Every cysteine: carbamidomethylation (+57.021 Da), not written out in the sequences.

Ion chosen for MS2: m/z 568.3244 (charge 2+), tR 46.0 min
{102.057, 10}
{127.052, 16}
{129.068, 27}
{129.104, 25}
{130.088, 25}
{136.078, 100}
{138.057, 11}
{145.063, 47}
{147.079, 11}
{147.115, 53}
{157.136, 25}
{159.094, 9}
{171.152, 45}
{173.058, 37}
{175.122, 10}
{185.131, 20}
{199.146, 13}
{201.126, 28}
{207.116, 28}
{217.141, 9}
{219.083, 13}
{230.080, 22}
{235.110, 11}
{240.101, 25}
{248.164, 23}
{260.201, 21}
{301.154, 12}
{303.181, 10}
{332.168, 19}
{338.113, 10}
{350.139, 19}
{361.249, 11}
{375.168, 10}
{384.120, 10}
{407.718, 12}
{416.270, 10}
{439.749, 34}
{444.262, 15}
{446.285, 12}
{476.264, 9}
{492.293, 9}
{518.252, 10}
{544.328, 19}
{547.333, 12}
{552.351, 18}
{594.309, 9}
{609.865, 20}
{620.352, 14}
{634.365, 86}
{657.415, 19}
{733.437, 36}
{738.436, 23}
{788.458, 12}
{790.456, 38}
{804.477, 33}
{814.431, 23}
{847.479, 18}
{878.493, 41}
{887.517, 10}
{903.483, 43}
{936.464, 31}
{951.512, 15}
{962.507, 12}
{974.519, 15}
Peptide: LAM(+15.99)ALQMITK (confidence 99%)
Modifications: oxidation on M3
Formula: C49H90N12O14S2
Precursor mass error: +17.7 ppm
Share of listed intensity explained: 24%
Cleavages seen: 8 of 9
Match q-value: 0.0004
Ion assignments:
{102.057, 10} (?)
{127.052, 16} (?)
{129.068, 27} (?)
{129.104, 25} (y1-H2O)
{130.088, 25} (y1-NH3)
{136.078, 100} (?)
{138.057, 11} (?)
{145.063, 47} (?)
{147.079, 11} (?)
{147.115, 53} (y1)
{157.136, 25} (a2)
{159.094, 9} (?)
{171.152, 45} (?)
{173.058, 37} (?)
{175.122, 10} (?)
{185.131, 20} (b2)
{199.146, 13} (?)
{201.126, 28} (?)
{207.116, 28} (?)
{217.141, 9} (?)
{219.083, 13} (?)
{230.080, 22} (?)
{235.110, 11} (?)
{240.101, 25} (?)
{248.164, 23} (y2)
{260.201, 21} (?)
{301.154, 12} (?)
{303.181, 10} (?)
{332.168, 19} (b3)
{338.113, 10} (?)
{350.139, 19} (?)
{361.249, 11} (y3)
{375.168, 10} (?)
{384.120, 10} (?)
{407.718, 12} (?)
{416.270, 10} (?)
{439.749, 34} (?)
{444.262, 15} (y8-CH4SO(2+))
{446.285, 12} (?)
{476.264, 9} (y8(2+))
{492.293, 9} (y4)
{518.252, 10} (?)
{544.328, 19} (?)
{547.333, 12} (?)
{552.351, 18} (?)
{594.309, 9} (?)
{609.865, 20} (?)
{620.352, 14} (y5)
{634.365, 86} (?)
{657.415, 19} (?)
{733.437, 36} (y6)
{738.436, 23} (?)
{788.458, 12} (?)
{790.456, 38} (?)
{804.477, 33} (y7)
{814.431, 23} (?)
{847.479, 18} (?)
{878.493, 41} (?)
{887.517, 10} (y8-CH4SO)
{903.483, 43} (?)
{936.464, 31} (?)
{951.512, 15} (y8)
{962.507, 12} (?)
{974.519, 15} (?)

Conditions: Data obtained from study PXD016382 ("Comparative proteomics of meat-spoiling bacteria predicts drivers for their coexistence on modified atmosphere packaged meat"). Conditions of this sample: material: bacterial cells; medium: meat simulation medium; time: exponential growth phase. Digestion was done with trypsin. Spectra from Q Exactive HF-X, fragmentation method HCD.